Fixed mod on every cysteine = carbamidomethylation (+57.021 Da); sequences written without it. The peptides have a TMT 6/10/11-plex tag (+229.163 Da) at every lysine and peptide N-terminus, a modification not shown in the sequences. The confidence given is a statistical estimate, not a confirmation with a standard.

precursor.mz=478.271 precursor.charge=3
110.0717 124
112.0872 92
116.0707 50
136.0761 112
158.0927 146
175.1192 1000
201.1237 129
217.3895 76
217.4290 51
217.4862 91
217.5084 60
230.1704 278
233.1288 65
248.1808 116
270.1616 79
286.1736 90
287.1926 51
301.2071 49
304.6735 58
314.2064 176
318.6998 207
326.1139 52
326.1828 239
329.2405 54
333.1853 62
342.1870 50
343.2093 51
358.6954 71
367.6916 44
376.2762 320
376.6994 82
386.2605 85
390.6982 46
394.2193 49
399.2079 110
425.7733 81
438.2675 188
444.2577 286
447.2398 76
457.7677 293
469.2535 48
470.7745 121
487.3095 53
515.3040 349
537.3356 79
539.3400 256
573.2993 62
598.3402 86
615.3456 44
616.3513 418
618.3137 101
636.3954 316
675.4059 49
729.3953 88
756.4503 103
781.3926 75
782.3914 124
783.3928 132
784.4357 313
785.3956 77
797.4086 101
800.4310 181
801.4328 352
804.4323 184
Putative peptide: AHTSGNPYK (confidence 99%)
Calculated monoisotopic mass: 1431.7876 Da; Backbone bonds with an ion: 7 of 8; Neutral mass: 1431.791 Da; Order taken from the database: S4-G5
Peak annotations: y1+ (376.2762), y2+ (539.3400), y3+ (636.3954), y3++ (318.6998), b1+ (301.2071), b2+ (438.2675), b3++ (270.1616), b5++ (342.1870), b6+ (797.4086), b6++ (399.2079), b4-H2O++ (304.6735), b5-H2O++ (333.1853), b6-NH3++ (390.6982), immonium H (110.0717), immonium Y (136.0761), tag ion (230.1704)

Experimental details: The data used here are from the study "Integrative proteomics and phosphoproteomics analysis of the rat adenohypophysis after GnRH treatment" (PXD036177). The biological source of the sample is Rattus norvegicus. Sample conditions: material: adenohypophysis; multiplexed conditions: negative control and GnRH (gonadorelin) treated. The enzyme used for digestion was trypsin. Acquisition: HCD on Q Exactive HF.